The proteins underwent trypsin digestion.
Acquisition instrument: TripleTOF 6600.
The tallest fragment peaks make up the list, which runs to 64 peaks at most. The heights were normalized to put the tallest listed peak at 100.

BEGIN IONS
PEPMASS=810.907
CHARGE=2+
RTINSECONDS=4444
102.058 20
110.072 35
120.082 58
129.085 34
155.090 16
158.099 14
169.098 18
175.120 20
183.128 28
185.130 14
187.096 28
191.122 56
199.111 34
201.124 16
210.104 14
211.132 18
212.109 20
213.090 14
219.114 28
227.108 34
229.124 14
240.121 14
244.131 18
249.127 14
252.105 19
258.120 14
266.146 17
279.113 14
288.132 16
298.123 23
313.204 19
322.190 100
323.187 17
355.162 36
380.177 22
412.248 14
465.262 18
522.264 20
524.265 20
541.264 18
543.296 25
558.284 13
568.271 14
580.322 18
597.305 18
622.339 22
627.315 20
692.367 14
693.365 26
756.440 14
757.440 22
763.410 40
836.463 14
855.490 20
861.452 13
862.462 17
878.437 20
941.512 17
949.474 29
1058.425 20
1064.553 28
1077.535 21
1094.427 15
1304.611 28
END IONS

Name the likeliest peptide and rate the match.
1. AFVPEQADAALADFR [very high]

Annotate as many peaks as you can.
120.08 is imm. F; 175.12 is y_1; 191.12 is a_2; 219.11 is b_2; 322.19 is y_2; 355.16 is internal PEQ; 692.37 is y_6; 763.41 is y_7; 878.44 is y_8; 949.47 is y_9; 1077.54 is y_10

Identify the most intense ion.
At m/z 322.190 the ion is y_2, which denotes the last 2 residues (FR), charge 1+.